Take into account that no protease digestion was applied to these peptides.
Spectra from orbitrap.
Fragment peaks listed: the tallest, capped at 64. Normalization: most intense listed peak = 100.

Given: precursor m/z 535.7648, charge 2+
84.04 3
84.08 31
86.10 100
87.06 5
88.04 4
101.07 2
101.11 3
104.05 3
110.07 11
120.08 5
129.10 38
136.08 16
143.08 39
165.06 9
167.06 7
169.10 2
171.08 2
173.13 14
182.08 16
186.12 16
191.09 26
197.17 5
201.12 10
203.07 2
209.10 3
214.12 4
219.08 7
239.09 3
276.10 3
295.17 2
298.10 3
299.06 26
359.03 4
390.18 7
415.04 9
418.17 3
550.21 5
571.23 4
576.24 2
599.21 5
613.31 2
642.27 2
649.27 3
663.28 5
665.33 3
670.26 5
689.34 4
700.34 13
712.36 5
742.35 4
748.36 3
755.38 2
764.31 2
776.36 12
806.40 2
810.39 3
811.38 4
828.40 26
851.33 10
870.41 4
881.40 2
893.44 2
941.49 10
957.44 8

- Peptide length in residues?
  9 residues in total.

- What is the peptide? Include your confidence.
  ISDGKM(ox)QLY
Certainty: 99%

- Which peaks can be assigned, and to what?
  84.04 = Q-NH3 immonium; 84.08 = K-NH3 immonium; 86.10 = L/I immonium; 88.04 = D immonium; 101.07 = Q immonium; 101.11 = K immonium; 104.05 = M immonium; 136.08 = Y immonium; 173.13 = a2; 182.08 = y1; 201.12 = b2; 295.17 = y2; 755.38 = y6; 776.36 = b7; 806.40 = y7-CH4SO; 870.41 = y7; 893.44 = y8-CH4SO; 957.44 = y8

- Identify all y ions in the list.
  y1, y2, y6, y7 and y8.

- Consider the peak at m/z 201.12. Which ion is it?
  m/z 201.12 corresponds to b2, i.e. the first 2 residues (IS), charge 1+.

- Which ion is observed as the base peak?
  At m/z 86.10: L/I immonium, corresponding to the immonium ion of leucine or isoleucine.